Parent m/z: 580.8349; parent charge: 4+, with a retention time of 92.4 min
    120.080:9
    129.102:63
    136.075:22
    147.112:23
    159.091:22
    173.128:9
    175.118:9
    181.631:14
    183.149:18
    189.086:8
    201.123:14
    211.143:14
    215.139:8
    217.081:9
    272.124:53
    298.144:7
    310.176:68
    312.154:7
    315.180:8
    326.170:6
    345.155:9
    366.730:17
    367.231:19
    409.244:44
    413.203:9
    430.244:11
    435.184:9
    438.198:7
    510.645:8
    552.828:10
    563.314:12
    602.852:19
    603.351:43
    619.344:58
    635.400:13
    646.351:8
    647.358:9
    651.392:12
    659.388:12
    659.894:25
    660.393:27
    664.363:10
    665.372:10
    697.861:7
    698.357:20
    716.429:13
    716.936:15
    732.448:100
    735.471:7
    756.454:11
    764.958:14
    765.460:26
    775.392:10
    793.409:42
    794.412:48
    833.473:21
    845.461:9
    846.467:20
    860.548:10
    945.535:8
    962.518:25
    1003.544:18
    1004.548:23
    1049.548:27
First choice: KGITYTEPLLTGWKPPLHIR [high]
Modified residues: none | Elemental formula: C110H174N28O27 | Calculated mass: 2319.3103 Da | Share of listed intensity explained: 26% | Protein's organism: Arabidopsis thaliana | Peptide ends: one end was not made by the enzyme | Order taken from the database: K1-Y5, P8-L9, T11-W13, P16-I19
Fragment matches:
175.12,y1+
635.40,y5+
732.45,y6+
366.73,y6++
860.55,y7+
602.85,y10++
659.39,y11++
563.31,b5+
664.36,b6+
793.41,b7+
1003.54,b9+
646.35,b6-H2O+
775.39,b7-H2O+
345.16,internal-TGW
136.08,imm. Y
159.09,imm. W

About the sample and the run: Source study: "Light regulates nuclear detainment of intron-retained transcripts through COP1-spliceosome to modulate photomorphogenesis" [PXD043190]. The sample derives from Arabidopsis thaliana. Conditions of this sample: genotype: DCS2 overexpression (YFP tag); treatment: immunoprecipitation bait DCS2 (YFP tag). Proteins were subjected to digestion with trypsin. For these measurements the instrument was Orbitrap Fusion and fragmentation was done by HCD.